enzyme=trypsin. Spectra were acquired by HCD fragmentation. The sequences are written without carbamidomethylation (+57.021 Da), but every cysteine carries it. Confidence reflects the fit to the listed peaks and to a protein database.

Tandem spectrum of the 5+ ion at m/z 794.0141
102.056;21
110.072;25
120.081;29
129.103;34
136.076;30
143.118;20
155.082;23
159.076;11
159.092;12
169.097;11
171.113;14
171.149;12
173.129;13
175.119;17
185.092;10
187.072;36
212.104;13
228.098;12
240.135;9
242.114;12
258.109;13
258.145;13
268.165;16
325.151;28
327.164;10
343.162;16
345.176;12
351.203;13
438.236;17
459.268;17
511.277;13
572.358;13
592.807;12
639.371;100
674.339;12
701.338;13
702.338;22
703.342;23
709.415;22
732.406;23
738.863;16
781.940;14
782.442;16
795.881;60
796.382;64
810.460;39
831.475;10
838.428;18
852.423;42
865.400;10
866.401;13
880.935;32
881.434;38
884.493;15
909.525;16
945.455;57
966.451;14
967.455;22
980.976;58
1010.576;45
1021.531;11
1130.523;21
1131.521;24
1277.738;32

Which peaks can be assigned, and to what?
102.06 -> imm(E); 110.07 -> imm(H); 136.08 -> imm(Y); 143.12 -> internal-GI-CO; 155.08 -> internal-PG; 159.08 -> internal-SA; 171.11 -> internal-GI; 175.12 -> y1; 187.07 -> internal-EG; 240.14 -> internal-AVS-H2O; 258.11 -> internal-GEA; 258.15 -> internal-AVS; 268.17 -> internal-PGI; 345.18 -> internal-AVSS; 459.27 -> y4; 511.28 -> b9^2+; 572.36 -> y5; 592.81 -> b10^2+; 639.37 -> y12^2+; 674.34 -> b11^2+; 709.42 -> y6; 732.41 -> y14^2+; 738.86 -> b12^2+; 781.94 -> y15^2+; 782.44 -> y15^2+ isotope; 795.88 -> b14^2+; 796.38 -> b14^2+ isotope; 810.46 -> y7; 831.48 -> y16^2+; 852.42 -> b15^2+; 880.94 -> b16^2+; 881.43 -> b16^2+ isotope; 884.49 -> b8; 909.53 -> y8; 945.46 -> b17^2+; 980.98 -> b18^2+; 1010.58 -> y9; 1277.74 -> y12

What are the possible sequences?
- GRILTVEDHYYEGGIGEAVSSAVVGEPGITVTHLAVNR, probability 0.99

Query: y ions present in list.
y1, y4, y5, y6, y7, y8, y9, y12, y14, y15 and y16.

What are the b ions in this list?
b8, b9, b10, b11, b12, b14, b15, b16, b17 and b18.

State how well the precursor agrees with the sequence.
Compared with the calculated m/z (794.0129), the error amounts to +1.5 ppm.

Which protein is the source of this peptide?
Transketolase (TKT, P29401), residues 554 to 591.